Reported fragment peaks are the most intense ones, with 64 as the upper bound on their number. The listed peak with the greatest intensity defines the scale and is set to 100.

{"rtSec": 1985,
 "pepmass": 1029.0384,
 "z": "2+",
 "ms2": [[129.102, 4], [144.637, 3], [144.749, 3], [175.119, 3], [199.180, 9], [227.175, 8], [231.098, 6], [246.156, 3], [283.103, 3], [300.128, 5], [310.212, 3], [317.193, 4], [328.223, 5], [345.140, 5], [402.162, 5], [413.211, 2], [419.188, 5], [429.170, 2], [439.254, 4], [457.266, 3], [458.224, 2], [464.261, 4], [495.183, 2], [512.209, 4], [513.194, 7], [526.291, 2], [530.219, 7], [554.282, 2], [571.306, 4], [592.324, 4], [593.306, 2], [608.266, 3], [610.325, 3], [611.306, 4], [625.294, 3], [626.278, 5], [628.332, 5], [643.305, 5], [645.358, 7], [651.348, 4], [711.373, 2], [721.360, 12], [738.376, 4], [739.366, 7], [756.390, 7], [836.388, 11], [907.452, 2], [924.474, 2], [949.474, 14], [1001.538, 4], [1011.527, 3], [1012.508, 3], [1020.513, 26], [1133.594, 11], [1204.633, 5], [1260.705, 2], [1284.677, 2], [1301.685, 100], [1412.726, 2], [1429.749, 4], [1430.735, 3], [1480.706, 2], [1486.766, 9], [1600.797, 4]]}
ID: IITENGQPALALDEQFAAR [99%]
Modified residues: none
Theoretical neutral mass: 2056.0589 Da
Matched intensity: 78%
Protein match: alpha-L-fucosidase (Amuc_0010, B2UL68)
Organism: Akkermansia muciniphila
Order not fixed by the main ion series: none
Labelled peaks:
mz,ion
1301.685,y12+
1020.513,y9+
949.474,y8+
721.360,y6+
836.388,y7+
1133.594,y10+
199.180,a2+
1486.766,y14+
227.175,b2+
739.366,b7-NH3+
756.390,b7+
231.098,internal TE
345.140,internal TEN
328.223,b3+
300.128,internal NGQ
628.332,b6+
1204.633,y11+
402.162,internal TENG
464.261,y4+
1600.797,y15+
738.376,b7-H2O+
651.348,y12++
611.306,b6-NH3+
317.193,y3+
592.324,y5+
1429.749,y13+
439.254,b4-H2O+
571.306,b5+
457.266,b4+
246.156,y2+
175.119,y1+
310.212,b3-H2O+
610.325,b6-H2O+
907.452,b9-NH3+
1412.726,y13-NH3+
458.224,internal ITEN
924.474,b9+
554.282,b5-NH3+
429.170,internal ENGQ

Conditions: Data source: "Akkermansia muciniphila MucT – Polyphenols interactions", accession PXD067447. The sample was prepared from Akkermansia muciniphila ATCC BAA-835. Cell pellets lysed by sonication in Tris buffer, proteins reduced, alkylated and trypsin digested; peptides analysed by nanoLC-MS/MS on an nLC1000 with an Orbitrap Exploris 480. Conditions of this sample: strain: MucT (ATCC BAA-835); material: cells; medium: basal medium; treatment: vehicle control; time: 12 h. Proteolysis was carried out with trypsin. Acquisition details: instrument Orbitrap Exploris 480, fragmentation HCD.